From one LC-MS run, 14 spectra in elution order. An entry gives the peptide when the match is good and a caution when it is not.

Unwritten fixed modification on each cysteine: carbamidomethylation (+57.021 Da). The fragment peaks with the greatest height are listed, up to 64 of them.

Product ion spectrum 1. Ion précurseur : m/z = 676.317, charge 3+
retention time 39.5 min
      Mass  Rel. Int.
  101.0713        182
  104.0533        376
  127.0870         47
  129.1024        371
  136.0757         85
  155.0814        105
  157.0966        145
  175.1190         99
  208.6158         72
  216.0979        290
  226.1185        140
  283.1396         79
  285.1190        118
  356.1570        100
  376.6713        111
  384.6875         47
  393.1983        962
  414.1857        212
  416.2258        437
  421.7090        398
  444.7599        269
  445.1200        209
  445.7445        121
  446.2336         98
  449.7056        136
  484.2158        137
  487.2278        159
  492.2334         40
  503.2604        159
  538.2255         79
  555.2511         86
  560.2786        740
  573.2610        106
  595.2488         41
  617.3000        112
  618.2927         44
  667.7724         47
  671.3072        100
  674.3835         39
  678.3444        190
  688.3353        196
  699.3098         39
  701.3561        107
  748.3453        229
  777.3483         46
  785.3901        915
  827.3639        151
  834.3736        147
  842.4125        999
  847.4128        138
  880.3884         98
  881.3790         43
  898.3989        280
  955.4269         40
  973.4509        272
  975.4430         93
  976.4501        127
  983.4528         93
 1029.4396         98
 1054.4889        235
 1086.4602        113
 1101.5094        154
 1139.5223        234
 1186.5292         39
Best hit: (ac)-AAKSDGAAASASPDPEGAAGGAR
Match probability: 55%
Could also be: none found
Observed mass: 2025.929 Da
Ions assigned:
175.1190,y1
688.3353,y8
157.0966,b3²⁺
785.3901,b9
393.1983,b9²⁺
834.3736,b19²⁺
671.3072,y8-NH3
384.6875,y9-NH3²⁺
748.3453,y18-NH3²⁺
555.2511,b6-NH3

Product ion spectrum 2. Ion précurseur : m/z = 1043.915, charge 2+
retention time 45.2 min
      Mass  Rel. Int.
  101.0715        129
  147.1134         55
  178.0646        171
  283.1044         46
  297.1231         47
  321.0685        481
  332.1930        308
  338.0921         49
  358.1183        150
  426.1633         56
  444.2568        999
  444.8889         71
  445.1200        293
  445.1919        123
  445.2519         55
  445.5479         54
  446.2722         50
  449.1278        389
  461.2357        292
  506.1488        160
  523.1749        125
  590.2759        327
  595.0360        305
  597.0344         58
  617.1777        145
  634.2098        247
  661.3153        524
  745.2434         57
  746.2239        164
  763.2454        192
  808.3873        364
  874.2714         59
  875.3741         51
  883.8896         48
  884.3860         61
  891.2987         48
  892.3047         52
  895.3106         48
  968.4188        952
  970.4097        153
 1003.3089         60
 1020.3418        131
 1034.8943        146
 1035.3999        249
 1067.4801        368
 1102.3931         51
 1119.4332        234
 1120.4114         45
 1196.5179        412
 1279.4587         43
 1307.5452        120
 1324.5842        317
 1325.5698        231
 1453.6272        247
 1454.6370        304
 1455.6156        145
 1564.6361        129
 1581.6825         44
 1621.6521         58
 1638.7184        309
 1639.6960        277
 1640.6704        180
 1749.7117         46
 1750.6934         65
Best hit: CCQGQEQEVCFAEEGQK
Match probability: 99%
Could also be: none found
Elemental formula: C82H127N25O33S3
Monoisotopic mass: 2085.8190 Da
Observed mass: 2085.815 Da
Ions assigned:
147.1134,y1
332.1930,y3
461.2357,y4
590.2759,y5
661.3153,y6
808.3873,y7
968.4188,y8
1067.4801,y9
1196.5179,y10
1324.5842,y11
1453.6272,y12
1581.6825,y13
1638.7184,y14
883.8896,y15²⁺
321.0685,b2
449.1278,b3
506.1488,b4
634.2098,b5
763.2454,b6
891.2987,b7
1020.3418,b8
1119.4332,b9
1279.4587,b10
1307.5452,y11-NH3
1564.6361,y13-NH3
1621.6521,y14-NH3
1749.7117,y15-NH3
875.3741,y15-NH3²⁺
617.1777,b5-NH3
745.2434,b6-H2O
746.2239,b6-NH3
874.2714,b7-NH3
1003.3089,b8-NH3
1102.3931,b9-NH3
1034.8943,precursor-H2O²⁺
1035.3999,precursor-NH3²⁺
101.0715,immonium Q
884.3860,y15²⁺+i
892.3047,b7+i
1454.6370,y12+i

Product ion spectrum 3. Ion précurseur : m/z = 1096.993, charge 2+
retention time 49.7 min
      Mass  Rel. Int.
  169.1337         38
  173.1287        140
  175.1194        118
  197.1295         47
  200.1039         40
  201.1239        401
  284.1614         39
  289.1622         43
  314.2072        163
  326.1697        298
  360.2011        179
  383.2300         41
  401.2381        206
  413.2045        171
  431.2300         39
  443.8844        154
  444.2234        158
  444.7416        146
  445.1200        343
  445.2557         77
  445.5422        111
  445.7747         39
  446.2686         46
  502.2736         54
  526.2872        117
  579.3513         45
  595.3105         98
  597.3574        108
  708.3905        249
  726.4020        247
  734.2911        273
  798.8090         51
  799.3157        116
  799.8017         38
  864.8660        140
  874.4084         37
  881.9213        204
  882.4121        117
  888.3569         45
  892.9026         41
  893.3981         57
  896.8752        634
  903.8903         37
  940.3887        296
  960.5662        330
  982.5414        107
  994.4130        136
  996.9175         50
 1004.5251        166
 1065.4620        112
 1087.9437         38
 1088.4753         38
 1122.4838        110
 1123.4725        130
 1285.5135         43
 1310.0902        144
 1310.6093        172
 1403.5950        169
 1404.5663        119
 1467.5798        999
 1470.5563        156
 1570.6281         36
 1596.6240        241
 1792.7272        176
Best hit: TVLSPVEPSCEGM(ox)QCAAGQR
Match probability: 99%
Could also be: none found
Elemental formula: C87H145N27O33S3
Monoisotopic mass: 2191.9660 Da
Observed mass: 2191.971 Da
Ions assigned:
175.1194,y1
360.2011,y3
431.2300,y4
502.2736,y5
994.4130,y9
1123.4725,y10
1467.5798,y13
734.2911,y13²⁺
1596.6240,y14
798.8090,y14²⁺
1792.7272,y16
896.8752,y16²⁺
940.3887,y17²⁺
996.9175,y18²⁺
201.1239,b2
314.2072,b3
401.2381,b4
597.3574,b6
726.4020,b7
1403.5950,b13
888.3569,y16-NH3²⁺
383.2300,b4-H2O
579.3513,b6-H2O
708.3905,b7-H2O
173.1287,a2
1088.4753,precursor-NH3²⁺
169.1337,PV-CO internal
197.1295,PV internal
200.1039,AAG internal
284.1614,SPV internal
326.1697,PVE internal
413.2045,SPVE internal

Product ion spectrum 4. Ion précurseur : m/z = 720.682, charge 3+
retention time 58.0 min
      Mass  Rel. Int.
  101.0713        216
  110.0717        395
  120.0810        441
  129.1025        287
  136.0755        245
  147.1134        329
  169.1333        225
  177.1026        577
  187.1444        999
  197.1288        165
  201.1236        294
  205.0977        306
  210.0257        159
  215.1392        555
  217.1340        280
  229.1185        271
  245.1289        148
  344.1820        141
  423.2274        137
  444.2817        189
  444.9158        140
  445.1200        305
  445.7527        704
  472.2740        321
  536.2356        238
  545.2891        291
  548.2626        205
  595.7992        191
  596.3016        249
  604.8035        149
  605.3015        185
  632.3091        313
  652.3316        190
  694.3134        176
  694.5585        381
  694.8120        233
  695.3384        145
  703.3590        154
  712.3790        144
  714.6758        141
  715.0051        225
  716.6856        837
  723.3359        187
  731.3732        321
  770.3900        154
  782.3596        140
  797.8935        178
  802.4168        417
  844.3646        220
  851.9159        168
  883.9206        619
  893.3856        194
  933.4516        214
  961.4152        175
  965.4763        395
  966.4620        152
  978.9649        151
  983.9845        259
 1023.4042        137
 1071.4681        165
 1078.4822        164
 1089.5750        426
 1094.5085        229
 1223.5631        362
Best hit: GFECKPHSQPWQAALFEK
Match probability: 60%
Could also be: none found
Observed mass: 2159.024 Da
Ions assigned:
147.1134,y1
423.2274,y3
1089.5750,y9
545.2891,y9²⁺
205.0977,b2
1071.4681,b9
536.2356,b9²⁺
129.1025,y1-H2O
177.1026,a2
714.6758,precursor-H2O³⁺
715.0051,precursor-NH3³⁺
101.0713,immonium Q
110.0717,immonium H
120.0810,immonium F

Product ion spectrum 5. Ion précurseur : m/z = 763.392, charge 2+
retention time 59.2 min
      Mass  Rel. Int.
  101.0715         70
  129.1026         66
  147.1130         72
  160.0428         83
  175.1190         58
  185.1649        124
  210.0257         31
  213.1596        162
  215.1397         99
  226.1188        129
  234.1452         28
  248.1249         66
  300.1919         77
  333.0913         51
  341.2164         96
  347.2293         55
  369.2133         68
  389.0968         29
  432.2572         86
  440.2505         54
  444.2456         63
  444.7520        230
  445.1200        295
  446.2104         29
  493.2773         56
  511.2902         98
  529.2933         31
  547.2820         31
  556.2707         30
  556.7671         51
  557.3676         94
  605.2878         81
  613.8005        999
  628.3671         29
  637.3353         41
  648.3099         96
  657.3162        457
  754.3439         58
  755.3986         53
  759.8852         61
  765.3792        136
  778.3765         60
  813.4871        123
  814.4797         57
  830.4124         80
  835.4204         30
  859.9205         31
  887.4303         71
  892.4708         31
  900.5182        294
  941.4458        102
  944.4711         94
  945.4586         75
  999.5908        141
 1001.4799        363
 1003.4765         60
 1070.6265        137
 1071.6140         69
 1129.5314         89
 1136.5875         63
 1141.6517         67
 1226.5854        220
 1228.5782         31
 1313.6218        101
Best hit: VLSPQGGGPWDSVAR
Match probability: 99%
Could also be: none found
Elemental formula: C67H104N20O21
Monoisotopic mass: 1524.7685 Da
Observed mass: 1524.769 Da
Ions assigned:
175.1190,y1
432.2572,y4
547.2820,y5
830.4124,y7
887.4303,y8
944.4711,y9
1001.4799,y10
1129.5314,y11
1226.5854,y12
613.8005,y12²⁺
1313.6218,y13
657.3162,y13²⁺
213.1596,b2
300.1919,b3
556.2707,y11-H2O²⁺
556.7671,y11-NH3²⁺
605.2878,y12-NH3²⁺
648.3099,y13-H2O²⁺
185.1649,a2
226.1188,PQ internal
101.0715,immonium Q

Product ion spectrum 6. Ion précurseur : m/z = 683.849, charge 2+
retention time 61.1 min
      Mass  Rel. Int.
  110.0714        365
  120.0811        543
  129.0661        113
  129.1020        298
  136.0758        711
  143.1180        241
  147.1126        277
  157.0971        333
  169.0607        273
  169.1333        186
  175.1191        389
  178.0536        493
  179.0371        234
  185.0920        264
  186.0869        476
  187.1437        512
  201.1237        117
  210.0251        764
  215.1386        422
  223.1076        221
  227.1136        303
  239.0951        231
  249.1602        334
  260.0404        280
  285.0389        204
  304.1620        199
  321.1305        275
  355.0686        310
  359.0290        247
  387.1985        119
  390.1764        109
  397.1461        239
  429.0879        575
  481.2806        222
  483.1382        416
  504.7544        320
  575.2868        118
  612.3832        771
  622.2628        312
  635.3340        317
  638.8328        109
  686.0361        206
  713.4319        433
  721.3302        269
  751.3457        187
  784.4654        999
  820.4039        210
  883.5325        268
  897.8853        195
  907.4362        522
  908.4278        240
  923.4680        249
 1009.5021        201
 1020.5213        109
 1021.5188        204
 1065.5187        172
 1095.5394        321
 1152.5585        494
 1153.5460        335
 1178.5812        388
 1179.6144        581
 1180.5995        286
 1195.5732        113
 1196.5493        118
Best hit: ITSGPFEPDLYK
Match probability: 90%
Could also be: none found
Elemental formula: C64H95N13O20
Monoisotopic mass: 1365.6816 Da
Observed mass: 1365.683 Da
Ions assigned:
147.1126,y1
635.3340,y5
504.7544,y8²⁺
1065.5187,y9
1152.5585,y10
215.1386,b2
129.1020,y1-H2O
187.1437,a2
120.0811,immonium F
136.0758,immonium Y

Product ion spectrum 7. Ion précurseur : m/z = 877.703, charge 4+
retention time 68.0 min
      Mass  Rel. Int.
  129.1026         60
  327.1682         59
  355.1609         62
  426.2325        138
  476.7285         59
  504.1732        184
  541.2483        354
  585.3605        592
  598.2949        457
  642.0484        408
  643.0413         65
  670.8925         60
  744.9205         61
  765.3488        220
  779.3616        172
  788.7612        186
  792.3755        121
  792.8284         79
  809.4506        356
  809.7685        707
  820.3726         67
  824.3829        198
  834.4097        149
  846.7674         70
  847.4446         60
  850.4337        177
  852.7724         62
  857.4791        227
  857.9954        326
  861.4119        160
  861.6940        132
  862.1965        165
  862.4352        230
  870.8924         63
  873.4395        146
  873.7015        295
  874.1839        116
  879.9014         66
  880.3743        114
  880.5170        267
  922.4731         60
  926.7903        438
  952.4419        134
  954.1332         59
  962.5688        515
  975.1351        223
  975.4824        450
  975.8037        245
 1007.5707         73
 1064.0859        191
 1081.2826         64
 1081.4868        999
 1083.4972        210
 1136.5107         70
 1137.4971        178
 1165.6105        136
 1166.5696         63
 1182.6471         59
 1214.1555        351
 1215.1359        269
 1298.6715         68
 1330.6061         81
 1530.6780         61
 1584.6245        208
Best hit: SRQPEPEQEPGM(ox)SDPLPKPLRDPLPDPLLDK
Match probability: 90%
Could also be: none found
Elemental formula: C153H247N41O51S
Monoisotopic mass: 3506.7715 Da
Observed mass: 3506.783 Da
Ions assigned:
585.3605,y5
1007.5707,y9
744.9205,y13²⁺
962.5688,y17²⁺
642.0484,y17³⁺
1165.6105,y21²⁺
1214.1555,y22²⁺
809.7685,y22³⁺
852.7724,y23³⁺
598.2949,b5
824.3829,b7
952.4419,b8
476.7285,b8²⁺
1081.4868,b9
541.2483,b9²⁺
792.8284,b14²⁺
834.4097,b22³⁺
975.1351,b26³⁺
129.1026,y1-H2O
861.6940,precursor-CH4SO⁴⁺
873.4395,precursor-NH3⁴⁺
355.1609,QPE internal
504.1732,PGM(ox)SD internal

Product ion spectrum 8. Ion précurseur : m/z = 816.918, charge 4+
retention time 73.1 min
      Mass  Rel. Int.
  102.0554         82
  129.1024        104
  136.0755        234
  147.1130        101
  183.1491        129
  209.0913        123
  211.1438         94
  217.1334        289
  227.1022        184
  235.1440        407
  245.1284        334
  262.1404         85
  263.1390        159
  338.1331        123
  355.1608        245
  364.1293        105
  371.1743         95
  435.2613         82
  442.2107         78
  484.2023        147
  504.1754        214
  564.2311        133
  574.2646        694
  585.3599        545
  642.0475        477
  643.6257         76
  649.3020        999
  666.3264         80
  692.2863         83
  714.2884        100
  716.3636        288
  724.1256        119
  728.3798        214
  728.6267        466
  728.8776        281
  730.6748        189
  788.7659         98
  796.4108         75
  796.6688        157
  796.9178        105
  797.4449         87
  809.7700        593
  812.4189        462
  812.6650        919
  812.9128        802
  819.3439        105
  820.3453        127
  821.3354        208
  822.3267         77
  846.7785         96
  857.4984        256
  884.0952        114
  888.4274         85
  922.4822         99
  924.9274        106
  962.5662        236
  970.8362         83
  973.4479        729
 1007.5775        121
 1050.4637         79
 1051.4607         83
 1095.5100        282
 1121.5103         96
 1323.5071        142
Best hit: QPEPEQEPGM(ox)SDPLPKPLRDPLPDPLLDK
Match probability: 90%
Could also be: none found
Elemental formula: C144H230N36O48S
Monoisotopic mass: 3263.6384 Da
Observed mass: 3263.643 Da
Ions assigned:
147.1130,y1
262.1404,y2
585.3599,y5
797.4449,y7
1007.5775,y9
857.4984,y15²⁺
962.5662,y17²⁺
642.0475,y17³⁺
809.7700,y22³⁺
970.8362,y26³⁺
728.3798,y26⁴⁺
355.1608,b3
129.1024,y1-H2O
209.0913,b2-NH3
338.1331,b3-NH3
564.2311,b5-NH3
692.2863,b6-NH3
820.3453,b7-H2O
821.3354,b7-NH3
1323.5071,b12-H2O
812.4189,precursor-H2O⁴⁺
812.6650,precursor-NH3⁴⁺
484.2023,EPEQ internal
504.1754,PGM(ox)SD internal
102.0554,immonium E
728.6267,y26⁴⁺+i
728.8776,y26⁴⁺+2i
812.9128,precursor-NH3⁴⁺+i

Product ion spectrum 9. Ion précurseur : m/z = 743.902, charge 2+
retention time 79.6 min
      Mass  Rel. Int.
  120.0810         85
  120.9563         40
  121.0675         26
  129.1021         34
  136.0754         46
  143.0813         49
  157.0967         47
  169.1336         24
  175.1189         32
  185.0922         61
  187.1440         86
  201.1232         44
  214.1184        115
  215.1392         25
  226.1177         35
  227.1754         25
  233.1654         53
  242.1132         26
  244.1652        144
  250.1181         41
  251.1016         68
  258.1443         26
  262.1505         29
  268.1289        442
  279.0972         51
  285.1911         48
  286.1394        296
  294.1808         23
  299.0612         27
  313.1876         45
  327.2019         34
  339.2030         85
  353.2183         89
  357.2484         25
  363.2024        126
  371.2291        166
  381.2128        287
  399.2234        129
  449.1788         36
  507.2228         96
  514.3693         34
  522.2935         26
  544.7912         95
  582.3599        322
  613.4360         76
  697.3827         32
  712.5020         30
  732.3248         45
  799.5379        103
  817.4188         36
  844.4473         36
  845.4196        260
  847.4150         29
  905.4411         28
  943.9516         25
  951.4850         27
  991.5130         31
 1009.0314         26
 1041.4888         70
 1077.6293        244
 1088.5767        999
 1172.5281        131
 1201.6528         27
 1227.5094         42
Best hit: SPTIPFFDPQIPK
Match probability: 99%
Could also be: none found
Elemental formula: C72H107N15O19
Monoisotopic mass: 1485.7868 Da
Observed mass: 1485.789 Da
Ions assigned:
244.1652,y2
357.2484,y3
582.3599,y5
697.3827,y6
844.4473,y7
991.5130,y8
1088.5767,y9
544.7912,y9²⁺
1201.6528,y10
185.0922,b2
286.1394,b3
399.2234,b4
905.4411,b8
129.1021,y1-H2O
268.1289,b3-H2O
381.2128,b4-H2O
157.0967,a2
258.1443,a3
371.2291,a4
187.1440,TI-CO internal
215.1392,TI internal
226.1177,PQ internal
339.2030,PQI internal
507.2228,PFFD internal
120.0810,immonium F

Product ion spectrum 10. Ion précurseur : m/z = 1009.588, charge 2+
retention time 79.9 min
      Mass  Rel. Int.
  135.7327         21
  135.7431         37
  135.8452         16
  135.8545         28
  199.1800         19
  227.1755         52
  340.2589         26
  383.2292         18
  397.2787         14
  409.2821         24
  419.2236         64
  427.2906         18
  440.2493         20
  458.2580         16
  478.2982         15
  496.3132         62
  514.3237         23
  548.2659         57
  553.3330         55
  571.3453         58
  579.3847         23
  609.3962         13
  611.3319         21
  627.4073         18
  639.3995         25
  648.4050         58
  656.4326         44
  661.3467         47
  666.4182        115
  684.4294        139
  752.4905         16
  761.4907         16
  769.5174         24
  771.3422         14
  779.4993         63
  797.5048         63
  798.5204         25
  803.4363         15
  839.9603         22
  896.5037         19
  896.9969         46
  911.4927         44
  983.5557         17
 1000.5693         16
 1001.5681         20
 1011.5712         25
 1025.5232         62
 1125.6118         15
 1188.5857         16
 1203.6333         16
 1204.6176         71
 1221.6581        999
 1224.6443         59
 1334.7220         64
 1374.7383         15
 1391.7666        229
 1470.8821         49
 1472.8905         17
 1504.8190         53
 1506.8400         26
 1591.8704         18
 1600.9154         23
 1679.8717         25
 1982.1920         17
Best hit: LLLSSLGIPVNHLIEGSQK
Match probability: 99%
Could also be: none found
Elemental formula: C91H156N24O27
Monoisotopic mass: 2017.1572 Da
Observed mass: 2017.161 Da
Ions assigned:
419.2236,y4
548.2659,y5
661.3467,y6
911.4927,y8
1025.5232,y9
1221.6581,y11
611.3319,y11²⁺
1334.7220,y12
1391.7666,y13
1591.8704,y15
839.9603,y16²⁺
896.5037,y17²⁺
227.1755,b2
340.2589,b3
427.2906,b4
514.3237,b5
627.4073,b6
684.4294,b7
797.5048,b8
1470.8821,b14
1203.6333,y11-H2O
1204.6176,y11-NH3
1374.7383,y13-NH3
409.2821,b4-H2O
496.3132,b5-H2O
609.3962,b6-H2O
666.4182,b7-H2O
779.4993,b8-H2O
199.1800,a2
656.4326,a7
769.5174,a8
1000.5693,precursor-H2O²⁺

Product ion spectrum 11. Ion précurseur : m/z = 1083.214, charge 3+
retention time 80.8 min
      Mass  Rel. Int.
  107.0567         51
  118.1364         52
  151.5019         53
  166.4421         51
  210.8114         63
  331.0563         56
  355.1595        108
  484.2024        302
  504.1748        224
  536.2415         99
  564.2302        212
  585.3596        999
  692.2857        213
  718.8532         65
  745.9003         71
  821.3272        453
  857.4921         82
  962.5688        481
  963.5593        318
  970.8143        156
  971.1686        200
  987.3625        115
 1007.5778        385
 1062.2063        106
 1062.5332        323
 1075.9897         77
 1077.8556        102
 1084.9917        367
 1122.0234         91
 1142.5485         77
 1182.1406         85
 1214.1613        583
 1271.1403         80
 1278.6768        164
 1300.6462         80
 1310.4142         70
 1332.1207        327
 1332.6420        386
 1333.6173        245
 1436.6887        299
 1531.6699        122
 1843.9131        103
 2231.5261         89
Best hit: (pyro)-QPEPEQEPGM(ox)SDPLPKPLRDPLPDPLLDK
Match probability: 90%
Could also be: none found
Elemental formula: C144H227N35O48S
Monoisotopic mass: 3246.6118 Da
Observed mass: 3246.620 Da
Ions assigned:
585.3596,y5
1007.5778,y9
857.4921,y15²⁺
962.5688,y17²⁺
1214.1613,y22²⁺
1278.6768,y23²⁺
564.2302,b5
692.2857,b6
821.3272,b7
1332.1207,b24²⁺
355.1595,PEQ internal
484.2024,EPEQ internal
504.1748,PGM(ox)SD internal

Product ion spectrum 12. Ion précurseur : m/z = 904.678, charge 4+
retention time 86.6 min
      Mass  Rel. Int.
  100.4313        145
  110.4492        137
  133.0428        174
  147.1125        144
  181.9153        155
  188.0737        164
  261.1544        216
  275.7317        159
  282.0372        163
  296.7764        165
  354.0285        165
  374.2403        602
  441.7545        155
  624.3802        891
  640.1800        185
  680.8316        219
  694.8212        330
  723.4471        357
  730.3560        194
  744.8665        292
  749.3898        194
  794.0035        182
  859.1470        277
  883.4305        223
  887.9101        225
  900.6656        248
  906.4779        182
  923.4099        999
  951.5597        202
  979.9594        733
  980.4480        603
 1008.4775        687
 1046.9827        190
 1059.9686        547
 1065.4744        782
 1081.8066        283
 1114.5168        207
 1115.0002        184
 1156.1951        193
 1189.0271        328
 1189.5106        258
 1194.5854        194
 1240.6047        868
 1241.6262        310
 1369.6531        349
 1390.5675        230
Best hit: ALGHCLQEVWGHVGADDLCQECEDIVHILNK
Match probability: 90%
Could also be: none found
Elemental formula: C154H239N45O50S3
Monoisotopic mass: 3614.6705 Da
Observed mass: 3614.683 Da
Ions assigned:
147.1125,y1
261.1544,y2
374.2403,y3
624.3802,y5
723.4471,y6
951.5597,y8
1240.6047,y10
1369.6531,y11
1114.5168,y19²⁺
1008.4775,b9
1194.5854,b10
694.8212,b12²⁺
923.4099,b17²⁺
979.9594,b18²⁺
1059.9686,b19²⁺
1390.5675,b24²⁺
1115.0002,b20-H2O²⁺
133.0428,immonium C(cam)

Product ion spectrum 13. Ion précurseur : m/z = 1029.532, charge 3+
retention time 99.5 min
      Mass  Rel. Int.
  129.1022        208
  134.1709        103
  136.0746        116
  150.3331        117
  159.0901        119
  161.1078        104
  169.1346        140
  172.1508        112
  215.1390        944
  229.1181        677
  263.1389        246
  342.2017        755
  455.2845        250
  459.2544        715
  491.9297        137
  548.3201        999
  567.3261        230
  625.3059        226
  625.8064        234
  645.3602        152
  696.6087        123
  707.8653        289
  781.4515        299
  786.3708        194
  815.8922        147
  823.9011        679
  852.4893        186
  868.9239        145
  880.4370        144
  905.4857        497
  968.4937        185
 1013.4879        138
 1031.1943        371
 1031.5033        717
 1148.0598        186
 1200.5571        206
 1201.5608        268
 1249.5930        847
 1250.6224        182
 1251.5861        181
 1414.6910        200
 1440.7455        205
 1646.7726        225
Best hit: DILLPFQGQLDSIPVSNPSCPM(ox)IPLYR
Match probability: 90%
Could also be: none found
Elemental formula: C139H220N34O41S2
Monoisotopic mass: 3085.5617 Da
Observed mass: 3085.574 Da
Ions assigned:
548.3201,y4
905.4857,y7
1249.5930,y10
625.3059,y10²⁺
1646.7726,y14
823.9011,y14²⁺
880.4370,y15²⁺
229.1181,b2
342.2017,b3
455.2845,b4
1440.7455,b13
136.0746,immonium Y
625.8064,y10²⁺+i

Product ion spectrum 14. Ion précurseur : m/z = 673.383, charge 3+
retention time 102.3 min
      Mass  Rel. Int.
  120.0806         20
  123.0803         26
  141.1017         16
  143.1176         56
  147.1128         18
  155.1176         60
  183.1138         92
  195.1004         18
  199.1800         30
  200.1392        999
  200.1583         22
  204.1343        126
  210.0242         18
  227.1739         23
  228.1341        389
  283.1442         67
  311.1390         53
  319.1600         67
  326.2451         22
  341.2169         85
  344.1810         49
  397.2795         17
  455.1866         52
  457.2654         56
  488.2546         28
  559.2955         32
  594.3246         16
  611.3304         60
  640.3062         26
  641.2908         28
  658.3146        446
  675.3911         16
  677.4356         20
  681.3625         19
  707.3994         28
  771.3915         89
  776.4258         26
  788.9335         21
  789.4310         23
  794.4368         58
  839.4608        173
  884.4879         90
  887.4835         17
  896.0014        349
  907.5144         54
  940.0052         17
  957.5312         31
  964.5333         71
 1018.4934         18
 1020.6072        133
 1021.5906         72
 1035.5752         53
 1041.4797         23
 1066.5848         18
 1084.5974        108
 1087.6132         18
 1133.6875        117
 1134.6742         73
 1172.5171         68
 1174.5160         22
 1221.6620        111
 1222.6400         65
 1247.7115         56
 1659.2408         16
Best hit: NILVSEDLVAKVSDFGLAK
Match probability: 65%
Could also be: none found
Observed mass: 2017.127 Da
Ions assigned:
147.1128,y1
964.5333,y9
1035.5752,y10
1134.6742,y11
1247.7115,y12
839.4608,y16²⁺
896.0014,y17²⁺
228.1341,b2
341.2169,b3
771.3915,b7
884.4879,b8
887.4835,y17-NH3²⁺
200.1392,a2
199.1800,IL-CO internal
227.1739,IL internal
326.2451,ILV internal
120.0806,immonium F

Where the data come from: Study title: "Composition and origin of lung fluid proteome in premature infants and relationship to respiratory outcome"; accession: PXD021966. Source organism: Homo sapiens. Sample details: material: tracheal aspirate; clinical group: intubated premature infant with lung injury. Enzyme used for proteolysis: trypsin. Tandem mass spectra were obtained on Q Exactive by means of HCD fragmentation.